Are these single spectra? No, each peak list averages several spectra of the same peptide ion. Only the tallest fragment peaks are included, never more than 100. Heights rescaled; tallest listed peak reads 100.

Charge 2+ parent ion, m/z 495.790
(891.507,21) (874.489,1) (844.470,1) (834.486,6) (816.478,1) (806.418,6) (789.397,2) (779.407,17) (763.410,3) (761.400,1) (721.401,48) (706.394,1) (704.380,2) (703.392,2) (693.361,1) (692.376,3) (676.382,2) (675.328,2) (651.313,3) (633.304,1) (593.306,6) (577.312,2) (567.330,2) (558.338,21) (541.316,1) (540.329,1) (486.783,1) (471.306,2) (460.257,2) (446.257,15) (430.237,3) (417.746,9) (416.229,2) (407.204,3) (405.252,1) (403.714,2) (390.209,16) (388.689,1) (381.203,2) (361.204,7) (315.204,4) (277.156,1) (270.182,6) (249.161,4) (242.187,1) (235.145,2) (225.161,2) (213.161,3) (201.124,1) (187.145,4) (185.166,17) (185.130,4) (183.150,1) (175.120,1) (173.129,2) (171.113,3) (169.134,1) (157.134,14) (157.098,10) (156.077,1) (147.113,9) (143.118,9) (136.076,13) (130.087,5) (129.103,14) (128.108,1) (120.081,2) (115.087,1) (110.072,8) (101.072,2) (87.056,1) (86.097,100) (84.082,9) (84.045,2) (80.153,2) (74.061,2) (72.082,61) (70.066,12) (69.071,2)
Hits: {"VGIYSRPAK": "near certain, 99%"}
Share of listed intensity explained: 73%
Residues whose order the peaks leave open: P7-A8
Fragment assignments: 147.113 [y1 +K], 315.204 [y3 +PA], 471.306 [y4 +R], 558.338 [y5 +S], 721.401 [y6 +Y], 361.204 [y6++], 834.486 [y7 +I], 417.746 [y7++], 891.507 [y8 +G], 446.257 [y8++], 157.098 [b2 +VG], 270.182 [b3 +I], 676.382 [b6 +YSR], 844.470 [b8 +PA], 130.087 [y1-NH3], 201.124 [y2-NH3], 540.329 [y5-H2O], 541.316 [y5-NH3], 703.392 [y6-H2O], 704.380 [y6-NH3], 816.478 [y7-H2O], 874.489 [y8-NH3], 129.103 [a2], 242.187 [a3], 486.783 [precursor-H2O++], 143.118 [internal GI-CO], 171.113 [internal GI], 249.161 [internal IY-CO], 277.156 [internal IY], 407.204 [internal YSR], 70.066 [imm(P)], 72.082 [imm(V)], 84.082 [imm(K-NH3)], 86.097 [imm(L/I)], 136.076 [imm(Y)]

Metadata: The sample was prepared from Escherichia coli. Method used for fragmentation: HCD.